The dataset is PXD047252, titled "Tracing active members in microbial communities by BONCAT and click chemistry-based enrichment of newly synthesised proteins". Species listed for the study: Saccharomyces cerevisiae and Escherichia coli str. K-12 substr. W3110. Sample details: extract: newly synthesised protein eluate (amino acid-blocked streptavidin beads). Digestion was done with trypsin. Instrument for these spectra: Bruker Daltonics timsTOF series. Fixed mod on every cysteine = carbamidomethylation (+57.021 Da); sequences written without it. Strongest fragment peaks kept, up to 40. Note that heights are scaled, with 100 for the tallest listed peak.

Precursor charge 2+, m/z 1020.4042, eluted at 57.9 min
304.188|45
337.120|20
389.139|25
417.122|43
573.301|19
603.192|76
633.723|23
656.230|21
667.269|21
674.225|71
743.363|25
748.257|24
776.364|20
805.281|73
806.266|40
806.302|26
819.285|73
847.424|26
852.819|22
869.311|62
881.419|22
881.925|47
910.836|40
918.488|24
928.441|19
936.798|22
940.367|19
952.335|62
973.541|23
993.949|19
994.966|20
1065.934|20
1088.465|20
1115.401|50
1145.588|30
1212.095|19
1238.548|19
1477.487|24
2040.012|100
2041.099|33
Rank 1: DAGDDEAMFYDEDYVTAL (fairly confident, 90%)
Elemental formula: C88H122N18O36S; Calculated mass: 2038.7990 Da; Precursor mass error: -2.5 ppm; Explained intensity: 29%; Backbone bonds with an ion: 6 of 17; Source protein: Lysine--tRNA ligase (lysS, Q8XD57); Peptide ends: one end was not made by the enzyme
Peak assignments: 304.188 is y_3, 1088.465 is y_9, 603.192 is b_6, 674.225 is b_7, 805.281 is b_8, 952.335 is b_9, 1115.401 is b_10